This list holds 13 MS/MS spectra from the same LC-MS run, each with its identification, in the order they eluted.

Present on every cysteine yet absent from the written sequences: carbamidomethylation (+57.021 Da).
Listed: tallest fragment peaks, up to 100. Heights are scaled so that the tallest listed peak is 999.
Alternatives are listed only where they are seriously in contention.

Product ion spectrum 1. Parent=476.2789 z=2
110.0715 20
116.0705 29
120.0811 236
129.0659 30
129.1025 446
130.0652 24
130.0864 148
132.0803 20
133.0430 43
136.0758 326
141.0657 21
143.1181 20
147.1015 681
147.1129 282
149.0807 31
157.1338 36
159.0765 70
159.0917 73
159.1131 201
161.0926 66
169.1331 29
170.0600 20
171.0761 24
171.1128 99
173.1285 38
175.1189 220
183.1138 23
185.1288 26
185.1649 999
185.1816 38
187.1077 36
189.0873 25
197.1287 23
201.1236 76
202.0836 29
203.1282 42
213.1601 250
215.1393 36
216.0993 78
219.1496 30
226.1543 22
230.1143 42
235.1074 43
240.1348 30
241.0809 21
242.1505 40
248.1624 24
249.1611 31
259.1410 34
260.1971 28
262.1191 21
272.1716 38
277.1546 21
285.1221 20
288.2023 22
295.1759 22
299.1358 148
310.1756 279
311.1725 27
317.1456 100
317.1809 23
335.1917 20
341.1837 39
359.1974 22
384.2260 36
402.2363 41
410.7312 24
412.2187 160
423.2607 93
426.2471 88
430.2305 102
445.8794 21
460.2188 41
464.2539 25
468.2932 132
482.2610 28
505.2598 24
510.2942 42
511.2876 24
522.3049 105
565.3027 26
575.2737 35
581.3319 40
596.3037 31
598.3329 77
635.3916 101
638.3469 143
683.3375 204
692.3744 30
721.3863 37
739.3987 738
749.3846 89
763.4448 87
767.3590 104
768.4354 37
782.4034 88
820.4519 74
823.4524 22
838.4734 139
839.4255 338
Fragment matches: {"y1-18": 129.1025, "y1-17": 130.0864, "imm(Y)": 136.0758, "y1": 147.1129, "a2": 185.1649, "b2": 213.1601, "internal-GAS": 216.0993, "internal-TGA": 230.1143, "y2": 310.1756, "internal-TGAS": 317.1456, "y8-18^2": 410.7312, "y3": 423.2607, "y4": 510.2942, "b6-18": 511.2876, "y5": 581.3319, "y6": 638.3469, "y7-18": 721.3863, "y7": 739.3987, "y8-18": 820.4519, "y8": 838.4734}
ID: IVTGASLYK
Certainty: 0.99
Monoisotopic mass: 950.5437 Da
Share of listed intensity explained: 45%
From protein: SBT2 protein (SBT2, P93205)
Position in protein: 364-372
Protein's organism: Solanum lycopersicum

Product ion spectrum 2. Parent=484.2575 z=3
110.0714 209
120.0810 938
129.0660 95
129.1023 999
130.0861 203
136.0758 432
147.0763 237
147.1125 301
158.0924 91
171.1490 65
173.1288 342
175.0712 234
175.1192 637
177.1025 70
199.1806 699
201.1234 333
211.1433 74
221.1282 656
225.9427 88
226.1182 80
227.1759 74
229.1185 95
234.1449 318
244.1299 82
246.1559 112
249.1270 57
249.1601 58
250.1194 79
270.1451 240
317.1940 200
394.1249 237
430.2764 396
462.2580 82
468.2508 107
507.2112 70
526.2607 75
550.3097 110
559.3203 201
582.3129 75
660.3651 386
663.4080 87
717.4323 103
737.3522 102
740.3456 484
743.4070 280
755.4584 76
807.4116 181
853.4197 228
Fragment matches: {"a2": 147.0763, "y1-17": 158.0924, "b2": 175.0712, "y1": 175.1192, "y2": 246.1559, "b3-18": 270.1451, "y3": 317.1940, "y4": 430.2764, "y8^2": 468.2508, "y10-64^2": 550.3097, "y5": 559.3203, "y10^2": 582.3129, "y6": 660.3651, "y7-64": 743.4070, "y7": 807.4116}
ID: SSLLDKM(ox)TELAAR
Certainty: 0.99
Monoisotopic mass: 1449.7497 Da
Share of listed intensity explained: 31%
From protein: Aldehyde dehydrogenase domain-containing protein (ADH12A1, A0A3Q7H0W4)
Position in protein: 351-363
Protein's organism: Solanum lycopersicum

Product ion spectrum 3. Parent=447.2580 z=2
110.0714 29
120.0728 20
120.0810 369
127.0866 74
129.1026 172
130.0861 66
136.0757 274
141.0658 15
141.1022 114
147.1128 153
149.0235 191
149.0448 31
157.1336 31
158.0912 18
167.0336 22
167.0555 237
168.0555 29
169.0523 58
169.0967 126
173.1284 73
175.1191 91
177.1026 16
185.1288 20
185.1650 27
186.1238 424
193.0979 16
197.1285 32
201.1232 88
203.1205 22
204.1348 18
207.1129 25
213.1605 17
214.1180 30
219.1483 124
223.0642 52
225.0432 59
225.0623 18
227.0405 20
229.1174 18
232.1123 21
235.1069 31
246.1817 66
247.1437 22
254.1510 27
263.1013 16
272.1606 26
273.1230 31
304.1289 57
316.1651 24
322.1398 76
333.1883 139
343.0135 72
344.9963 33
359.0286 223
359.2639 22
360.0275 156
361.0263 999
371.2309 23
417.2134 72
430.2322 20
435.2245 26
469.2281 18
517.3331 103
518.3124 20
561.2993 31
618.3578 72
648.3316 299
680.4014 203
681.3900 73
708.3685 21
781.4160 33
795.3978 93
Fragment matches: {"y1-18": 129.1026, "y1-17": 130.0861, "imm(Y)": 136.0757, "y1": 147.1128, "a2": 186.1238, "b2": 214.1180, "y2": 246.1817, "internal-ASL-18": 254.1510, "internal-ASL": 272.1606, "internal-YAS-18": 304.1289, "internal-YAS": 322.1398, "y3": 359.2639, "internal-ASLV": 371.2309, "internal-YASL": 435.2245, "y5": 517.3331, "b6": 648.3316, "y6": 680.4014}
ID: NVYASLVK
Certainty: 0.95
Monoisotopic mass: 892.5018 Da
Share of listed intensity explained: 32%
From protein: glucan endo-1,3-beta-D-glucosidase (LOC101265618, A0A3Q7J5D6)
Position in protein: 136-143
Protein's organism: Solanum lycopersicum

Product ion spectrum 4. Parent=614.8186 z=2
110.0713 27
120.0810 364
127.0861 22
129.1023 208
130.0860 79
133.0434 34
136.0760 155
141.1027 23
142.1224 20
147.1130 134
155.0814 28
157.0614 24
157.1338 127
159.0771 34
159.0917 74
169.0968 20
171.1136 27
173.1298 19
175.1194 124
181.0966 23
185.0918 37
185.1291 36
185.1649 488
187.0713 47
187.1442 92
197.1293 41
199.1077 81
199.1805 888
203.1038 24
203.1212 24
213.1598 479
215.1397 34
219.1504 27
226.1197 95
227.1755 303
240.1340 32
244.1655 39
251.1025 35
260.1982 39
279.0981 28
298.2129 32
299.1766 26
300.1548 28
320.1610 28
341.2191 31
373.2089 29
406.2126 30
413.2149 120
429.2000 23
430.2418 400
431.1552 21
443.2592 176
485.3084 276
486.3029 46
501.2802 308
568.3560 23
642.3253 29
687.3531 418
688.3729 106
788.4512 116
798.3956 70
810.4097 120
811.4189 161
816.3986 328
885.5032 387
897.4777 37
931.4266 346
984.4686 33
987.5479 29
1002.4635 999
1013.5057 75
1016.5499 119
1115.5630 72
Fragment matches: {"internal-AP-28": 141.1027, "internal-IA-28": 157.1338, "internal-AS": 159.0771, "imm(W)": 159.0917, "internal-AP": 169.0968, "y1": 175.1194, "internal-IA": 185.1291, "internal-AD": 187.0713, "a2": 199.1805, "b2": 227.1755, "internal-APA": 240.1340, "b3": 298.2129, "internal-IAD": 300.1548, "y4-17": 413.2149, "internal-IADE": 429.2000, "y4": 430.2418, "internal-DEW": 431.1552, "y5": 501.2802, "y6": 687.3531, "y7-18": 798.3956, "y7": 816.3986, "y8": 931.4266, "y9": 1002.4635}
ID: LIADEWAPASR
Certainty: 0.99
Monoisotopic mass: 1227.6248 Da
Share of listed intensity explained: 51%
From protein: N-acyl-aliphatic-L-amino acid amidohydrolase (LOC543751, A0A3Q7EV39)
Position in protein: 316-326
Protein's organism: Solanum lycopersicum
Likely co-fragmented peptide: IVMPTTTPQIK, charge 2, m/z 614.85; its peaks: y1 147.1130, b2 213.1598, y2 260.1982, y4 485.3084, y7 788.4512, y8 885.5032, y9 1016.5499

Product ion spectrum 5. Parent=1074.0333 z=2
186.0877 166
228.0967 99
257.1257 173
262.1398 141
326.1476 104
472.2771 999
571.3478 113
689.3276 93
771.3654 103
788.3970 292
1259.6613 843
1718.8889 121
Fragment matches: {"b2": 186.0877, "b3": 257.1257, "y2": 262.1398, "b4-18": 326.1476, "y4": 472.2771, "y5": 571.3478, "internal-PNTNYV": 689.3276, "y11": 1259.6613}
ID: NAASSPSSSVPNTNYVVPLDK
Certainty: 0.90
Monoisotopic mass: 2146.0542 Da
Share of listed intensity explained: 81%
From protein: DNA repair RAD52-like protein 2, chloroplastic (LOC101259907, A0A3Q7IWD8)
Position in protein: 70-90
Protein's organism: Solanum lycopersicum

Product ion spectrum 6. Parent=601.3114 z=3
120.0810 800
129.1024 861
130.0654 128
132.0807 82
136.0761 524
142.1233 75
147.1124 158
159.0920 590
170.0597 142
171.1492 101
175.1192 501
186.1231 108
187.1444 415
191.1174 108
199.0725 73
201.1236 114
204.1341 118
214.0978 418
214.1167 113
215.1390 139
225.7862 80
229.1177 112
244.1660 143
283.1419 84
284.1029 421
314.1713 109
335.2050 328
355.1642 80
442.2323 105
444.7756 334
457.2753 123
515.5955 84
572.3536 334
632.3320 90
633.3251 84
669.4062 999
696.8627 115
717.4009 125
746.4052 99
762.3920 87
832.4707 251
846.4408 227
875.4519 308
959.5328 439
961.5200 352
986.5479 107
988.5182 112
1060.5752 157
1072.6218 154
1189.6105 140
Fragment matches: {"imm(Y)": 136.0761, "imm(W)": 159.0920, "y1": 175.1192, "internal-PGQ": 283.1419, "b2-17": 284.1029, "y6^2": 335.2050, "internal-PSKE": 442.2323, "y5": 572.3536, "y6": 669.4062, "y7": 832.4707, "y8": 961.5200, "y9": 1060.5752, "y10": 1189.6105}
ID: WNPSKEVEYPGQVLR
Certainty: 0.99
Monoisotopic mass: 1800.9159 Da
Share of listed intensity explained: 41%
From protein: Oxygen-evolving enhancer protein 2, chloroplastic (PSBP, P29795)
Position in protein: 106-120
Protein's organism: Solanum lycopersicum

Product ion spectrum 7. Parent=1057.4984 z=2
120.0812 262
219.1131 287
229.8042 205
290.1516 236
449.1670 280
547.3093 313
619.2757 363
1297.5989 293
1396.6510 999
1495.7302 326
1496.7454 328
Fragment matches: {"imm(F)": 120.0812, "b2": 219.1131, "b3": 290.1516, "internal-FADD": 449.1670, "y5": 547.3093, "b6": 619.2757, "y12": 1297.5989, "y13": 1396.6510, "y14": 1495.7302, "y14 M+1": 1496.7454}
ID: AFADDVVVDTEGNAYITDAK
Certainty: 0.90
Monoisotopic mass: 2112.9851 Da
Share of listed intensity explained: 95%
From protein: SMP-30/Gluconolactonase/LRE-like region domain-containing protein (LOC101266754, A0A3Q7EHP5)
Position in protein: 150-169
Protein's organism: Solanum lycopersicum

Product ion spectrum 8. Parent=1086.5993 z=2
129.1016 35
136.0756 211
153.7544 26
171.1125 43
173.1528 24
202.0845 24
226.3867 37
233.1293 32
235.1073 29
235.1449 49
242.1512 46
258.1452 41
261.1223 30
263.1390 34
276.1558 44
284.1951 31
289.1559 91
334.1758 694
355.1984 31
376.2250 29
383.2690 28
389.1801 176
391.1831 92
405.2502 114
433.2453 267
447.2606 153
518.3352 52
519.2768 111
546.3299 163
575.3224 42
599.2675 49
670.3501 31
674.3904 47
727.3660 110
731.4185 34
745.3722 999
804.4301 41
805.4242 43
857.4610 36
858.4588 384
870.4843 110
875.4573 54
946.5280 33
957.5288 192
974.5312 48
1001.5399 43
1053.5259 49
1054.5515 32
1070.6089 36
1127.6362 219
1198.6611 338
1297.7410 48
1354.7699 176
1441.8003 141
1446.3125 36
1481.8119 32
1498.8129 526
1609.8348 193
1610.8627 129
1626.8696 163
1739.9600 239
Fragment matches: {"y1-18": 129.1016, "imm(Y)": 136.0756, "b2": 171.1125, "internal-GSG": 202.0845, "internal-AY": 235.1073, "internal-YV-28": 235.1449, "internal-LQ": 242.1512, "y2-18": 258.1452, "internal-YV": 263.1390, "y2": 276.1558, "b3": 334.1758, "internal-PEK": 355.1984, "internal-YVL": 376.2250, "internal-GIVL": 383.2690, "y3": 391.1831, "a4": 405.2502, "b4": 433.2453, "internal-AYVL": 447.2606, "a5": 518.3352, "y4": 519.2768, "b5": 546.3299, "internal-PEKDE": 599.2675, "b6": 674.3904, "y6-18": 727.3660, "b7": 731.4185, "y6": 745.3722, "y16-17^2": 805.4242, "b9-18": 857.4610, "y7": 858.4588, "y17^2": 870.4843, "b9": 875.4573, "y8": 957.5288, "b10": 974.5312, "y19^2": 1001.5399, "y9": 1070.6089, "y10": 1127.6362, "y11": 1198.6611, "y12": 1297.7410, "y13": 1354.7699, "y14": 1441.8003, "y15": 1498.8129, "y16-17": 1609.8348, "y16": 1626.8696, "y17": 1739.9600}
ID: VAYVLQGSGVAGIVLPEKDEK
Certainty: 0.99
Monoisotopic mass: 2171.1838 Da
Share of listed intensity explained: 88%
From protein: Cupin type-1 domain-containing protein (LOC101264181, A0A3Q7JQU3)
Position in protein: 60-80
Protein's organism: Solanum lycopersicum

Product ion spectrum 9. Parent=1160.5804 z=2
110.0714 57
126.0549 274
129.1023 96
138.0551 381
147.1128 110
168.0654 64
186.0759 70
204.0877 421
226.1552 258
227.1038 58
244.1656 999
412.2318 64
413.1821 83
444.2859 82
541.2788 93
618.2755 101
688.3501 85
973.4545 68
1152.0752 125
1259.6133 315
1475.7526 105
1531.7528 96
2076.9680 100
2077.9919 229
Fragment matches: {"y1-18": 129.1023, "y1": 147.1128, "b2": 226.1552, "internal-PE": 227.1038, "y2": 244.1656, "b3": 412.2318, "internal-PWE": 413.1821, "y4": 444.2859, "b4": 541.2788, "internal-PEYLD": 618.2755, "b5": 688.3501, "b17-18^2": 973.4545, "parent-17^2": 1152.0752, "b11": 1259.6133, "y14": 1531.7528, "b18": 2076.9680, "y18-17": 2077.9919}
ID: KPWEFTGPQTSPEYLDSIPK
Certainty: 0.90
Monoisotopic mass: 2319.1423 Da
Share of listed intensity explained: 68%
From protein: Uncharacterized protein (LOC101258809, A0A3Q7FBG9)
Position in protein: 18-37
Protein's organism: Solanum lycopersicum

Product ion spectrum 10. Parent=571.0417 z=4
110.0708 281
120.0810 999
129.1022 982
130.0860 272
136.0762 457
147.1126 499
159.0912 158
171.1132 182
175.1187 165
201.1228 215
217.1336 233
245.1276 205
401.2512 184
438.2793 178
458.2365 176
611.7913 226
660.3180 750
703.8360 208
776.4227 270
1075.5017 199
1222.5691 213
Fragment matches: {"imm(H)": 110.0708, "imm(F)": 120.0810, "y1-18": 129.1022, "y1-17": 130.0860, "imm(Y)": 136.0762, "y1": 147.1126, "internal-PF-28": 217.1336, "internal-PF": 245.1276, "y10^2": 611.7913, "y11^2": 660.3180, "y12^2": 703.8360, "b6": 776.4227, "y9": 1075.5017, "y10": 1222.5691}
ID: LKYELEVSPFDDFHTALEK
Certainty: 0.90
Monoisotopic mass: 2280.1314 Da
Share of listed intensity explained: 82%
From protein: Alcohol dehydrogenase-like C-terminal domain-containing protein (A0A3Q7J169)
Position in protein: 44-62
Protein's organism: Solanum lycopersicum

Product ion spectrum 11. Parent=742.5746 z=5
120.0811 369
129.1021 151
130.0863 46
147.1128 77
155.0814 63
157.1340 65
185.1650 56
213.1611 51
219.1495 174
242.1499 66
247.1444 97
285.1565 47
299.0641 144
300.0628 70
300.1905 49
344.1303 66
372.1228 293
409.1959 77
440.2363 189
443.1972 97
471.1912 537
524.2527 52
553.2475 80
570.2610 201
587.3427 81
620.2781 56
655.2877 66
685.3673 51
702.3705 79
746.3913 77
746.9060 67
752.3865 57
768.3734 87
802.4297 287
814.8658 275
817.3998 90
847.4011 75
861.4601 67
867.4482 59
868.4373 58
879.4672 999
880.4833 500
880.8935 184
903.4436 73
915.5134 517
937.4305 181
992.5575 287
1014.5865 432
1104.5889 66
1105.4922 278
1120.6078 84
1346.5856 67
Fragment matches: {"imm(F)": 120.0811, "y1-18": 129.1021, "y1-17": 130.0863, "y1": 147.1128, "internal-GNL": 285.1565, "b7^2": 409.1959, "y8^2": 440.2363, "b9^2": 553.2475, "internal-PGEQHA": 620.2781, "b6": 702.3705, "y14^2": 746.3913, "b16^2": 814.8658, "b7": 817.3998, "y8-18": 861.4601, "y8": 879.4672, "y9": 992.5575, "b9": 1105.4922, "y10": 1120.6078, "b12": 1346.5856}
ID: HHINTVDCQPSGPAGGMLVFVSGNLQLPGEQHALK
Certainty: 0.90
Monoisotopic mass: 3707.8301 Da
Share of listed intensity explained: 41%
From protein: NTF2 domain-containing protein (LOC101266683, A0A3Q7FC69)
Position in protein: 62-96
Protein's organism: Solanum lycopersicum

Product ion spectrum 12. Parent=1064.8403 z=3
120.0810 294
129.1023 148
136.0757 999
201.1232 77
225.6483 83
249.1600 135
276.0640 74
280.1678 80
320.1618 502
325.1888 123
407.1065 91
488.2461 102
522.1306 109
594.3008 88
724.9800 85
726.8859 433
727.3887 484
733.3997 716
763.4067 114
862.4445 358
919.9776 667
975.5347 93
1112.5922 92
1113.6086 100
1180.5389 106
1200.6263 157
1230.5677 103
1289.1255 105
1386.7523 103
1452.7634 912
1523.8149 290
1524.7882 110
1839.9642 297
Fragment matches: {"imm(F)": 120.0810, "a2": 129.1023, "imm(Y)": 136.0757, "internal-IS": 201.1232, "internal-DC": 276.0640, "b3": 320.1618, "internal-APGV": 325.1888, "internal-DCM": 407.1065, "internal-DCMD": 522.1306, "y14^2": 726.8859, "y14^2 M+1": 727.3887, "y7": 733.3997, "y8": 862.4445, "y18^2": 919.9776, "y9": 975.5347, "y10": 1112.5922, "y22^2": 1180.5389, "b23^2": 1230.5677, "y14": 1452.7634, "y15": 1523.8149}
ID: GVYISVDVDCMDPAFAPGVSHIEPGGLSFR
Certainty: 0.90
Monoisotopic mass: 3191.5056 Da
Share of listed intensity explained: 81%

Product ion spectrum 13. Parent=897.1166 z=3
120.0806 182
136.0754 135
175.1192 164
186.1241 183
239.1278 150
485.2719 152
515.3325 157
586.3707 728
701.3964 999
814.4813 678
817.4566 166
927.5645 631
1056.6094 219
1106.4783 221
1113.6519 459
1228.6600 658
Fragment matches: {"y1": 175.1192, "b2": 186.1241, "b5": 485.2719, "y4": 515.3325, "y5": 586.3707, "y6": 701.3964, "y7": 814.4813, "y8": 927.5645, "y9": 1056.6094, "b11": 1106.4783, "y11": 1228.6600}
ID: GKDAISSCSEALELDGELIDALVQR
Certainty: 0.90
Monoisotopic mass: 2688.3276 Da
Share of listed intensity explained: 81%

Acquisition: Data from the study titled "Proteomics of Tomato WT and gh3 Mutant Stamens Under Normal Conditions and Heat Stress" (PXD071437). Species sampled: Solanum lycopersicum. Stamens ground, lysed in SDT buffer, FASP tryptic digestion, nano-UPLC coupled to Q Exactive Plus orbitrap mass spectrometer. Experimental condition: strain: Micro-Tom; material: stamens from 10 mm floral buds. The protein sample was treated with trypsin for digestion.